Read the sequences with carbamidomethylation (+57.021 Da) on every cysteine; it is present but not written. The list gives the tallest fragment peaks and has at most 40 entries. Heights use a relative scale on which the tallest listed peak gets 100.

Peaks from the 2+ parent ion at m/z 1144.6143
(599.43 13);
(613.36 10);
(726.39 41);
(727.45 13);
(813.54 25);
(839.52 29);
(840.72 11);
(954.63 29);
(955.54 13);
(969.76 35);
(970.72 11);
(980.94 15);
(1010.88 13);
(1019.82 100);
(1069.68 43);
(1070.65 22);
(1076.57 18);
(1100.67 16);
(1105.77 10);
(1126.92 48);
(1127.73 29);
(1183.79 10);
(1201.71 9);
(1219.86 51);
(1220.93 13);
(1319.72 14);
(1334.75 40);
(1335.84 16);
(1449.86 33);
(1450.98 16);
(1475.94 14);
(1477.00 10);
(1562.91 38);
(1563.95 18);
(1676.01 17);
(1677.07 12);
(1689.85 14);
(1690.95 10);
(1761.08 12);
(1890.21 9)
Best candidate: HIYAQIIDDNK[+8.0142]GVTLAQASSK[+8.0142]
Match confidence: 99%
Intensity explained: 86%
Bonds covered: 13 of 20
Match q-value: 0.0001
Observed mass: 2287.214 Da
Ions assigned: {"y6": 599.43, "b5": 613.36, "b6": 726.39, "b6 iso1": 727.45, "y8": 813.54, "b7": 839.52, "b8": 954.63, "b8 iso1": 955.54, "y10": 969.76, "y10 iso1": 970.72, "b18^2+": 980.94, "y19^2+": 1019.82, "b9": 1069.68, "b9 iso1": 1070.65, "y20^2+": 1076.57, "y11": 1105.77, "b10": 1183.79, "y12-18": 1201.71, "y12": 1219.86, "y12 iso1": 1220.93, "b11": 1319.72, "y13": 1334.75, "y13 iso1": 1335.84, "y14": 1449.86, "y14 iso1": 1450.98, "b13": 1475.94, "b13 iso1": 1477.00, "y15": 1562.91, "y15 iso1": 1563.95, "y16": 1676.01, "y16 iso1": 1677.07, "b15": 1689.85, "b15 iso1": 1690.95, "b16": 1761.08}

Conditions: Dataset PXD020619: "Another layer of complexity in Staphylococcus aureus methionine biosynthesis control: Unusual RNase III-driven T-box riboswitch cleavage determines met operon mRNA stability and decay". The material is from Staphylococcus aureus subsp. aureus str. Newman. The protease here was trypsin. Dissociation method: CID. Low-resolution MS/MS; allow 0.5 m/z on fragment masses.